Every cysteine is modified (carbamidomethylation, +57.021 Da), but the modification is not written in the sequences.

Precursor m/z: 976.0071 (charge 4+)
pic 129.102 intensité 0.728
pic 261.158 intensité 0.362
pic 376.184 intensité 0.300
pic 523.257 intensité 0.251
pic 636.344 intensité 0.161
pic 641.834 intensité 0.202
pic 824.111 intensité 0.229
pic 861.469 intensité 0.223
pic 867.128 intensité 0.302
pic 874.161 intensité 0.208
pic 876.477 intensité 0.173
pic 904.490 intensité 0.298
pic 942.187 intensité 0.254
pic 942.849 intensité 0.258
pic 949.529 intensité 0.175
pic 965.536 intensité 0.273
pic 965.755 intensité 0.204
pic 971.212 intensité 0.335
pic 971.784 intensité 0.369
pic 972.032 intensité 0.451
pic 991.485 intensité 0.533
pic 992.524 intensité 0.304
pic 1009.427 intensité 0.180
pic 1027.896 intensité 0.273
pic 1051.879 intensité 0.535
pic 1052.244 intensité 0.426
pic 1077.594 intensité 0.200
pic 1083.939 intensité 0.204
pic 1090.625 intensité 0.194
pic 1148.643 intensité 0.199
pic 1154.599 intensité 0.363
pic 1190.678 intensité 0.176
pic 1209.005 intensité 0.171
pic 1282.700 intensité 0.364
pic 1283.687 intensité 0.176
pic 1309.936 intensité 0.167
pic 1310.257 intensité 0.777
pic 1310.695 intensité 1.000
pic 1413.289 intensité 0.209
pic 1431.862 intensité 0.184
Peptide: QYERSIVDYKPNLDLLEQQHQLIQEALIFDNK, uncertain
Annotation: y1-H2O 129.102, b8 991.485, y2 261.158, y3 376.184, b22+++ 904.490, y4 523.257, b10++ 641.834, b7 876.477, y5 636.344

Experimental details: Sample: Homo sapiens. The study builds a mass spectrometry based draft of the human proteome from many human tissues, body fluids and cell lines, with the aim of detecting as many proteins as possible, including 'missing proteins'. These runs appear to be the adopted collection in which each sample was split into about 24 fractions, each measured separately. Digestion enzyme: trypsin. Acquired with HCD fragmentation.